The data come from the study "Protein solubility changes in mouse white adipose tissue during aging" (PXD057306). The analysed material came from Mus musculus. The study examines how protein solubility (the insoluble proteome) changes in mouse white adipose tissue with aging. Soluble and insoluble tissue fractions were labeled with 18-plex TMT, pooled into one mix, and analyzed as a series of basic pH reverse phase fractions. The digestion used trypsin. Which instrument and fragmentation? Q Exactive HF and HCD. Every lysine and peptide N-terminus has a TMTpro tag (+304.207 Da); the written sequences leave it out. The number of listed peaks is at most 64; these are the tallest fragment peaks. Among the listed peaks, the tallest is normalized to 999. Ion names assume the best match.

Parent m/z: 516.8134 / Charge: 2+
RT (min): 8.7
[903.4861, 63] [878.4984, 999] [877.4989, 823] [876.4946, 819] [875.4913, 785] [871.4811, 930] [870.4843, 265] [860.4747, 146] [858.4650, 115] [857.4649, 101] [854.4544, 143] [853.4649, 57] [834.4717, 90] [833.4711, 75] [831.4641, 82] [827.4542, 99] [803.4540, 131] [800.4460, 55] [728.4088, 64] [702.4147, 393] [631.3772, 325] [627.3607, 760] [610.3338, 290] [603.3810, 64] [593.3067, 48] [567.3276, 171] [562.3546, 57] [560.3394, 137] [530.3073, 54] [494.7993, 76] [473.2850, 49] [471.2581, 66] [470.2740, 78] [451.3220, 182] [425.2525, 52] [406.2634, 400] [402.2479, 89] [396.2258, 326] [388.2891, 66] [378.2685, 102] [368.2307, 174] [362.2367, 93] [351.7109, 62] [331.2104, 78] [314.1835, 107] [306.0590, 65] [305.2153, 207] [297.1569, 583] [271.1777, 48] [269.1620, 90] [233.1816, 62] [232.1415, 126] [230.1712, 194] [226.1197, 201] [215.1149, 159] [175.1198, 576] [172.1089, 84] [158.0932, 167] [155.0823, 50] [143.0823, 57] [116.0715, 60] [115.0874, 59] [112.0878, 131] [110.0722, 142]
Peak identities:
y1 +R: 175.12
y2 +G: 232.14
y3 +V: 331.21
y4 +A: 402.25
y5 +A: 473.29
y6 +G: 530.31
y7 +P: 627.36
y7(2+): 314.18
b1 +T: 406.26
b3 +PG: 560.34
b4 +A: 631.38
b5 +A: 702.41
y1-NH3: 158.09
y2-NH3: 215.11
y7-NH3: 610.33
a1: 378.27
a4: 603.38
int PGA: 226.12
int PGAA: 297.16
int PGAAV: 396.23
immonium R-NH3: 112.09
whole tag: 305.22
Candidate: TPGAAVGR
Confidence: 0.99
Modified residues: only the fixed ones; Cleavages seen: 7 of 7; Protein match: Filamin-binding LIM protein 1 (Fblim1, Q71FD7); Species: Mus musculus; Precursor neutral mass: 1031.612 Da